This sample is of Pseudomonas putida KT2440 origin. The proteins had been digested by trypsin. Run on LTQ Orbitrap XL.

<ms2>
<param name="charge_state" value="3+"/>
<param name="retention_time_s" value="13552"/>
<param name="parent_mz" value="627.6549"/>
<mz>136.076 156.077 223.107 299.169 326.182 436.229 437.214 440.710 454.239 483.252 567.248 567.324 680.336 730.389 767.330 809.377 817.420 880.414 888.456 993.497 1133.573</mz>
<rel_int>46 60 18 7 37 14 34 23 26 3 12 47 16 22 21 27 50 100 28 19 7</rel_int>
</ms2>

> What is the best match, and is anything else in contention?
{"LSNHDIEALASYIQGLH": "99%"}

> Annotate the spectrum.
880.414 b8; 156.077 y1; 817.420 y7; 567.324 y5; 136.076 imm(Y); 326.182 y3; 437.214 y4-NH3; 888.456 y8; 809.377 b7; 454.239 y4; 440.710 b8++; 730.389 y6; 993.497 b9; 680.336 b6; 436.229 y4-H2O; 567.248 b5; 299.169 IQG internal

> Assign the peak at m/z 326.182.
The identity of the m/z 326.182 peak is y3: the last 3 residues (GLH), charge 1+.